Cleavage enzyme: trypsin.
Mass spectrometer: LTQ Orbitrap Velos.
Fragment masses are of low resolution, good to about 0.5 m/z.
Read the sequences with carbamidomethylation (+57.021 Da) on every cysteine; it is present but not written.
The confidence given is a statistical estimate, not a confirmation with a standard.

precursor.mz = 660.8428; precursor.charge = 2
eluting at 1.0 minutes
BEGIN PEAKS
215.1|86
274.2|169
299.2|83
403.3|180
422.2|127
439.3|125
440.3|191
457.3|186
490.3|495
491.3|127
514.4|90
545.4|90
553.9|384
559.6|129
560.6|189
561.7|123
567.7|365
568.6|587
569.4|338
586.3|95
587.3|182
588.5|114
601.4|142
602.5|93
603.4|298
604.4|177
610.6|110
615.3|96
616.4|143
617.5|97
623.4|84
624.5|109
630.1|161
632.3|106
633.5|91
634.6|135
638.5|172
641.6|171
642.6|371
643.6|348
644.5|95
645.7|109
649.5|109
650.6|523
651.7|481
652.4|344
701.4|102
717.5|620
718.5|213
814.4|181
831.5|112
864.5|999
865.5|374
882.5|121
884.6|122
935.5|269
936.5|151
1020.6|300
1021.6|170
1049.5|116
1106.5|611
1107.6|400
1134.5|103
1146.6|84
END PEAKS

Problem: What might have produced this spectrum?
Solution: {"TLGNAFNLSEVR": "99%"}

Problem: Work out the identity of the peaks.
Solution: {"y2": 274.2, "y3": 403.3, "y4": 490.3, "y5": 603.4, "y6": 717.5, "y7": 864.5, "y8": 935.5, "y9": 1049.5, "y10": 1106.5, "y10++": 553.9, "y11++": 610.6, "b2": 215.1, "b5": 457.3, "b8": 831.5, "b11": 1146.6, "b5-H2O": 439.3, "b5-NH3": 440.3, "b6-NH3": 587.3, "b7-NH3": 701.4, "b8-NH3": 814.4, "b6-H2O or y5-NH3": 586.3, "y4 M+1": 491.3, "y7 M+1": 865.5, "y8 M+1": 936.5, "y10 M+1": 1107.6}